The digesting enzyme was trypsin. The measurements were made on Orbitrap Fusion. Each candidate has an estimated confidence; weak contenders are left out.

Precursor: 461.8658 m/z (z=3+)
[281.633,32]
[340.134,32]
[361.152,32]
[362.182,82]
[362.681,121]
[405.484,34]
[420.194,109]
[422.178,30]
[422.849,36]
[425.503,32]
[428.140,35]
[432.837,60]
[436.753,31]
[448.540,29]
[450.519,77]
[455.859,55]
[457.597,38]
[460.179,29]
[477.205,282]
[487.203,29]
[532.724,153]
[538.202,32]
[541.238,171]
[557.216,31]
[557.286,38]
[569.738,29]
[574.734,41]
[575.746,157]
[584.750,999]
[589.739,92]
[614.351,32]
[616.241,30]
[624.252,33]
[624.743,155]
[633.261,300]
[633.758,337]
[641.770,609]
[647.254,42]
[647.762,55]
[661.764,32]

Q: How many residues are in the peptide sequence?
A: Number of residues: 11.

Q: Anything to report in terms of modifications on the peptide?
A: Modifications to report: none.

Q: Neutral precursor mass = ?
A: 1382.576 Da, which is the difference m/z − 1.00728 multiplied by 3.

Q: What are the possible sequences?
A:
1. TNSQDDNRYDR: very high

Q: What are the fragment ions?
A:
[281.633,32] [unknown]
[340.134,32] [unknown]
[361.152,32] [unknown]
[362.182,82] [y5 2+]
[362.681,121] [unknown]
[405.484,34] [unknown]
[420.194,109] [unknown]
[422.178,30] [unknown]
[422.849,36] [unknown]
[425.503,32] [unknown]
[428.140,35] [unknown]
[432.837,60] [unknown]
[436.753,31] [unknown]
[448.540,29] [unknown]
[450.519,77] [unknown]
[455.859,55] [parent-H2O 3+]
[457.597,38] [unknown]
[460.179,29] [unknown]
[477.205,282] [y7 2+]
[487.203,29] [unknown]
[532.724,153] [y8-NH3 2+]
[538.202,32] [unknown]
[541.238,171] [y8 2+]
[557.216,31] [unknown]
[557.286,38] [unknown]
[569.738,29] [unknown]
[574.734,41] [unknown]
[575.746,157] [y9-H2O 2+]
[584.750,999] [y9 2+]
[589.739,92] [unknown]
[614.351,32] [unknown]
[616.241,30] [unknown]
[624.252,33] [unknown]
[624.743,155] [unknown]
[633.261,300] [y10-NH3 2+]
[633.758,337] [y10-NH3 2+ isotope]
[641.770,609] [y10 2+]
[647.254,42] [unknown]
[647.762,55] [unknown]
[661.764,32] [unknown]

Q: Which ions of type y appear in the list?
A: y5, y7, y8, y9 and y10.

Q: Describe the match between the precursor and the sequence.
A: Error in ppm: -4.0 (calculated m/z 461.8676).

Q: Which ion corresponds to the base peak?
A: The identity of the m/z 584.750 peak is y9 2+: the last 9 residues (SQDDNRYDR), charge 2+.